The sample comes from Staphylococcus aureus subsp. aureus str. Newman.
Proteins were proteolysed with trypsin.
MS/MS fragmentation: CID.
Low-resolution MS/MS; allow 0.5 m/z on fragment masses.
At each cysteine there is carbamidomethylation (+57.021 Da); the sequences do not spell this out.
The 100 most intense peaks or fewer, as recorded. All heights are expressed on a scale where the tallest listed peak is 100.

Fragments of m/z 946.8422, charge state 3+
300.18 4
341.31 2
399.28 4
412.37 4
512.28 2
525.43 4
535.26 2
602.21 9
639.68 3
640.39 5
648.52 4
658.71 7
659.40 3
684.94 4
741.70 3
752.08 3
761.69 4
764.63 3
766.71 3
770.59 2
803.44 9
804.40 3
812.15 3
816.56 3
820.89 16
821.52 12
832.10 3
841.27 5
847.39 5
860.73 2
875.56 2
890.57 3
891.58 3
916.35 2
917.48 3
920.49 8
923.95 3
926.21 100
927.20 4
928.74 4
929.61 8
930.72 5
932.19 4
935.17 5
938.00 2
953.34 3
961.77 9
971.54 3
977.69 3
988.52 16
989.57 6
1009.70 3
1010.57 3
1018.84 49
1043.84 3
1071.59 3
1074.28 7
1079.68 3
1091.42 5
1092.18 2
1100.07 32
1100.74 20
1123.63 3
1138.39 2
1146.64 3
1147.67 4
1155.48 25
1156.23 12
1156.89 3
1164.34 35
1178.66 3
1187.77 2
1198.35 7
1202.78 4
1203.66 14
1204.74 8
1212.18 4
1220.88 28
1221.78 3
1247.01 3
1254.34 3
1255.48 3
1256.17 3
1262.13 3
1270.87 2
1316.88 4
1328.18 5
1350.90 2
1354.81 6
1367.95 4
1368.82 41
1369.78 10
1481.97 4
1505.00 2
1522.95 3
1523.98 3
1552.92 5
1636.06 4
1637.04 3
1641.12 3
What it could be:
#1 ALDVIQYNAPLPNILPESEIIENHK(+8.01), probability 99%
Modifications: a heavy SILAC label on K25; Monoisotopic mass: 2837.5055 Da; Precursor error: -0.2 ppm; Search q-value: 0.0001; From protein: Mannose-6-phosphate isomerase (manA1, A0A0H3K9U0); Protein's organism: Staphylococcus aureus; Order not shown by the fragments: A1-D3, P10-L11, P12-I14, P16-S18, E19-I21, E22-K25
Fragment ions:
300.18  b3
399.28  b4
512.28  b5
535.26  y4
602.21  y10++
640.39  b6
803.44  b7
804.40  b7 isotope
820.89  y14++
890.57  y7
926.21  y16++
961.77  y17++
971.54  b9-NH3
988.52  b9
989.57  b9 isotope
1018.84  y18++
1100.07  y19++
1155.48  y20-H2O++ or y20-NH3++
1164.34  y20++
1203.66  y10
1204.74  y10 isotope
1220.88  y21++
1522.95  b14
1523.98  b14 isotope
1636.06  b15
1637.04  b15 isotope